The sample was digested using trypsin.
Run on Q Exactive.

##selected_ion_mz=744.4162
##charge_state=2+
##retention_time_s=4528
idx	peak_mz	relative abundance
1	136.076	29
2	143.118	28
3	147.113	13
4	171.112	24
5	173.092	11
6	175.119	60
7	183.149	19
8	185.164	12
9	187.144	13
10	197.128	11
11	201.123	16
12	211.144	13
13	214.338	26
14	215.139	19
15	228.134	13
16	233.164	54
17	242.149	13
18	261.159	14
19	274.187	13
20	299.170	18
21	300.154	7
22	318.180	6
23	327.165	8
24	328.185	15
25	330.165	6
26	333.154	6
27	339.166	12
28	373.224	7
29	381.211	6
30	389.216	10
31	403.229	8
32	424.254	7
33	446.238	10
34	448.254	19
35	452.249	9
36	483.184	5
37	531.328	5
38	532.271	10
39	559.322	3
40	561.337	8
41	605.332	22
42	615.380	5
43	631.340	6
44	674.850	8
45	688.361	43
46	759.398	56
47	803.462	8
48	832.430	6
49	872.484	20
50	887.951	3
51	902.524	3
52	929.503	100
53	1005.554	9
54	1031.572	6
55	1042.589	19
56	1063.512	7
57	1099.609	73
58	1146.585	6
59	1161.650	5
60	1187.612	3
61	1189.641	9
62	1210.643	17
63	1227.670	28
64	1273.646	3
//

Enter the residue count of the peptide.
Its length is 14 residues.

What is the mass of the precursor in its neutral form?
In daltons, 1486.818, from (m/z − 1.00728) × 2.

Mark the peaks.
y1 = 175.119, y3 = 403.229, y4 = 532.271, y5 = 631.340, y6 = 688.361, y7 = 759.398, y8 = 872.484, y9 = 929.503, y10 = 1042.589, y11 = 1099.609, y12 = 1227.670, b2 = 261.159, b3 = 389.216, b4 = 446.238, b5 = 559.322, y12-NH3 = 1210.643, y12-H2O 2+ = 605.332, a2 = 233.164, a5 = 531.328, internal GL-CO = 143.118, internal GL = 171.112, internal GLG = 228.134, internal IQ = 242.149, internal IQG = 299.170

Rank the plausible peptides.
FIQGLGLAGVEIDR
ID confidence: 99%

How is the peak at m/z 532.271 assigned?
m/z: 532.271 | Ion: y4 | Description: the last 4 residues (EIDR), charge 1+